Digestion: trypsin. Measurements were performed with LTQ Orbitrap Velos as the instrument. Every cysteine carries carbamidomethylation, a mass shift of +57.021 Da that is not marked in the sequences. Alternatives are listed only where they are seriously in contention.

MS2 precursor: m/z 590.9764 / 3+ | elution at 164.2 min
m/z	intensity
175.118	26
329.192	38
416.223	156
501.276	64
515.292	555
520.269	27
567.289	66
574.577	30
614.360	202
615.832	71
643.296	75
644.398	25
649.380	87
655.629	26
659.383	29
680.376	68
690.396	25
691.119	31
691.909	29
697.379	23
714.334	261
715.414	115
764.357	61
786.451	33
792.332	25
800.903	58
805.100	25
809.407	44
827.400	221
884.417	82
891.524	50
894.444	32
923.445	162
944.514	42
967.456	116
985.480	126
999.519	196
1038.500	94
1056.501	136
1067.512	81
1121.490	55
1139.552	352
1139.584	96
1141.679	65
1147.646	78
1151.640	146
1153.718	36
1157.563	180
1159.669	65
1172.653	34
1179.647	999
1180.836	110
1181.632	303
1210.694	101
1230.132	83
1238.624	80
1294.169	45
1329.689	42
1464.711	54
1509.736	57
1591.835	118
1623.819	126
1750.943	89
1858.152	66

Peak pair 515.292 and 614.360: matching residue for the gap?
The residue mass of valine (V) is 99.068, which matches the gap of 99.068.

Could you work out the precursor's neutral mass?
Subtract 1.00728 from the m/z and multiply the result by 3: 1769.907 Da.

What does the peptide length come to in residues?
18 residues long.

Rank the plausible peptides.
TGEFAHAIGTATVVSPGR - confident

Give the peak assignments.
y1: 175.118
y3: 329.192
y4: 416.223
y5: 515.292
y6: 614.360
y7: 715.414
y8: 786.451
y10: 944.514
b7: 714.334
b8: 827.400
b9: 884.417
b10: 985.480
b11: 1056.501
b12: 1157.563
b8-H2O: 809.407
b10-H2O: 967.456
b11-H2O: 1038.500
b12-H2O: 1139.552
b13-H2O: 1238.624

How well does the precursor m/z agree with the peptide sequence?
The m/z should be 590.9760 in theory, so the error is +0.7 ppm.